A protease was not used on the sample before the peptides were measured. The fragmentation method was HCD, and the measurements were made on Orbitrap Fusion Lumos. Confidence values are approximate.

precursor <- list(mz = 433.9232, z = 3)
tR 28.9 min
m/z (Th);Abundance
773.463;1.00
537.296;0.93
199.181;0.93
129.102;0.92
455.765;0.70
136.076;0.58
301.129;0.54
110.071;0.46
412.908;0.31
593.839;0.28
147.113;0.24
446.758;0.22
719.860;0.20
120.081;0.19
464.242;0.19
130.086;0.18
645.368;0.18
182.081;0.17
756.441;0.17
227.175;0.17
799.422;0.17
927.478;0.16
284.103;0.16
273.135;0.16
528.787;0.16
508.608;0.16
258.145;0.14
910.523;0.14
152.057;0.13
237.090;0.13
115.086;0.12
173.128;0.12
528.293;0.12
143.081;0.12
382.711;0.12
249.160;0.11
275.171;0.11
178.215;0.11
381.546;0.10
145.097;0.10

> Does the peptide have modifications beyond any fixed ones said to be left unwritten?
No, there is none to report.

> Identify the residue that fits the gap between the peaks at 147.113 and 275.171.
With a residue mass of 128.059, glutamine (Q) matches the gap of 128.058.

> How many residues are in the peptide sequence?
It has 11 residues.

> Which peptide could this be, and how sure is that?
LIYHSARAIQK
Conf.: 99%

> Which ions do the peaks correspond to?
Imm-H 110.07 | y1-H2O 129.10 | y1-NH3 130.09 | Imm-Y 136.08 | y1 147.11 | a2 199.18 | b2 227.18 | y2-NH3 258.15 | int(YH-CO) 273.14 | y2 275.17 | int(YH) 301.13 | y8-H2O++ 446.76 | y8++ 455.77 | y9-H2O++ 528.29 | y9-NH3++ 528.79 | y9++ 537.30 | y10++ 593.84 | y7-NH3 756.44 | y7 773.46 | y8 910.52

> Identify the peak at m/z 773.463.
m/z 773.463 corresponds to y7, i.e. the last 7 residues (SARAIQK), charge 1+.

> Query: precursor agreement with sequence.
Calculated m/z: 433.9226; error: +1.4 ppm.